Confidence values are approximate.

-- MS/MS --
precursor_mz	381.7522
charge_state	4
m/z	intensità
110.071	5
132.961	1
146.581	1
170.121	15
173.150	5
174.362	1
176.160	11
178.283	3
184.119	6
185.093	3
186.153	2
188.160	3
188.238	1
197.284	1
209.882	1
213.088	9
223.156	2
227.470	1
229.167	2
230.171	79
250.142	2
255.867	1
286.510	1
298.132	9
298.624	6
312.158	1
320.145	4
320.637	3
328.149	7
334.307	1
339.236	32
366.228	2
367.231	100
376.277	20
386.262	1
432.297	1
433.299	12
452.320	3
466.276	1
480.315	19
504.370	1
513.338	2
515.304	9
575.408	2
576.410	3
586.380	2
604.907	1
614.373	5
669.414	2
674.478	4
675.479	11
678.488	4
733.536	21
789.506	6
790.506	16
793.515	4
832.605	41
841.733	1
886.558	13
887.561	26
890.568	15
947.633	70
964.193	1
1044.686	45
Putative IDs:
  (+229.16)-HLPDVK(+229.16)K(+229.16) (very high)
Mods: a TMT 6/10/11-plex tag on the N-terminus, a TMT 6/10/11-plex tag on K6 and a TMT 6/10/11-plex tag on K7
Calculated monoisotopic mass: 1522.9804 Da
Precursor mass error: -0.5 ppm
Intensity explained: 66%
Backbone bonds with an ion: 6 of 6
Source protein: All-trans-retinol 13,14-reductase (Retsat, Q64FW2)
Precursor neutral mass: 1522.980 Da
Order not fixed by the main ion series: none
Fragment annotation: 376.28: y1; 733.54: y2; 832.61: y3; 947.63: y4; 1044.69: y5; 367.23: b1; 184.12: b1++; 480.32: b2; 339.24: a1; 452.32: a2; 185.09: internal PD-CO; 213.09: internal PD; 312.16: internal PDV; 669.41: internal PDVK(+229.16); 110.07: imm H; 230.17: cleaved tag

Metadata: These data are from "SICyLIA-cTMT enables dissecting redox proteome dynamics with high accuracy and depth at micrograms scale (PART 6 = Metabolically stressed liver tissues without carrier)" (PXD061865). Origin (species): Mus musculus. Sample conditions: strain: C57BL/6J background; material: liver; tmt channels: wild type and ob/ob mouse livers. Proteins were digested with trypsin. The instrument was Orbitrap Fusion Lumos. The peak lists were processed by MaxQuant, which moves fragments of known charge to their 1+ m/z.